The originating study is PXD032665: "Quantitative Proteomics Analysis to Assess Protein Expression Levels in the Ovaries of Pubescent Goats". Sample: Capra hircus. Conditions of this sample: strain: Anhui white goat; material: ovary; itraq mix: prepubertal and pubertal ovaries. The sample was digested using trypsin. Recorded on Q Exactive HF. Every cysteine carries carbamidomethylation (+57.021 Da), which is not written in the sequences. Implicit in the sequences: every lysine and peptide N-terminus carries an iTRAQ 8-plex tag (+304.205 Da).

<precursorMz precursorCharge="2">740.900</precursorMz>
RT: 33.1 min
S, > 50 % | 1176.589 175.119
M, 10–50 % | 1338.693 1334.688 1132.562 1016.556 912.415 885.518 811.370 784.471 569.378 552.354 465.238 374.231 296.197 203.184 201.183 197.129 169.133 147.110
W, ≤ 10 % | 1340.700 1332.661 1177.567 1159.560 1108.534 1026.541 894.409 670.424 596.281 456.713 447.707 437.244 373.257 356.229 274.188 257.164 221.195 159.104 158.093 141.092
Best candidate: CMTNTPVVVR
Posterior probability: 0.99
Other candidates: n/a
PTMs: only the fixed ones; Calculated mass: 1479.7845 Da; Share of listed intensity explained: 53%; Bond coverage: 8 of 9; Stretches of unproven order: P6-V7
What each peak is:
158.093: y1-NH3
169.133: PV-CO internal
175.119: y1
197.129: PV internal
257.164: y2-NH3
274.188: y2
296.197: PVV internal
356.229: y3-NH3
373.257: y3
437.244: a1
465.238: b1
552.354: y5-NH3
569.378: y5
596.281: b2
670.424: y6
784.471: y7
811.370: b4
885.518: y8
894.409: b5-H2O
912.415: b5
1016.556: y9
1108.534: b7